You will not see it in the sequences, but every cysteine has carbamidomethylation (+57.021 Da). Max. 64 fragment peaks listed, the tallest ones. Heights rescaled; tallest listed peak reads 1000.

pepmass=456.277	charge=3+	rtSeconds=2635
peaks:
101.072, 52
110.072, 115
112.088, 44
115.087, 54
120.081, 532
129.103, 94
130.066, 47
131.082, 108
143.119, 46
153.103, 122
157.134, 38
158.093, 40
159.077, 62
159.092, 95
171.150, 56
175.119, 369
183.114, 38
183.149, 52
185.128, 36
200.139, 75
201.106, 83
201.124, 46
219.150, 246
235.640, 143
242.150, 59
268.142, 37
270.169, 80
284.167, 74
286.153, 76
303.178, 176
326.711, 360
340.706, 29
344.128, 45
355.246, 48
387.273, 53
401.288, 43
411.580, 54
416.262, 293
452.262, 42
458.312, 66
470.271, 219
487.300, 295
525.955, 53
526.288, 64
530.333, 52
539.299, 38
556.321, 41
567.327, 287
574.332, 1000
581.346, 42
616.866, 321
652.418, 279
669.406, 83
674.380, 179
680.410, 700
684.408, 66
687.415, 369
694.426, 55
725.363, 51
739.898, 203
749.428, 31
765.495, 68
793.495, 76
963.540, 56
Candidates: {"VVRDPLLSALQR": "secure, 99%"}
Elemental formula: C60H107N19O17; Explained intensity: 60%; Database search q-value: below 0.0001; From protein: Sulfotransferase (FRAAL3803, Q0RJ67); Position in protein: 251-262; Protein's organism: Frankia alni; Observed mass: 1365.809 Da; Residues the ladder does not order: V1-R3
Marked peaks: 574.332 is y5, 680.410 is b6, 175.119 is y1, 687.415 is y6, 487.300 is y4, 416.262 is y3, 567.327 is b5, 652.418 is a6, 470.271 is b4, 303.178 is y2, 235.640 is b4++, 131.082 is internal SA-CO, 669.406 is y6-H2O, 793.495 is b7, 286.153 is y2-NH3, 284.167 is b5++, 765.495 is a7, 159.077 is internal SA, 242.150 is internal LQ, 171.150 is a2, 101.072 is immonium Q, 355.246 is b3, 201.124 is internal LS, 112.088 is immonium R-NH3, 452.262 is b4-H2O, 556.321 is y5-H2O, 158.093 is y1-NH3, 183.114 is internal LS-H2O, 157.134 is internal AL-CO, 185.128 is internal AL, 340.706 is b6++

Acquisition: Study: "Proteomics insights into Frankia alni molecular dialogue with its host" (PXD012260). Taxon: Frankia alni ACN14a. Sample details: strain: ACN14a. enzyme=trypsin. Spectra from Q Exactive.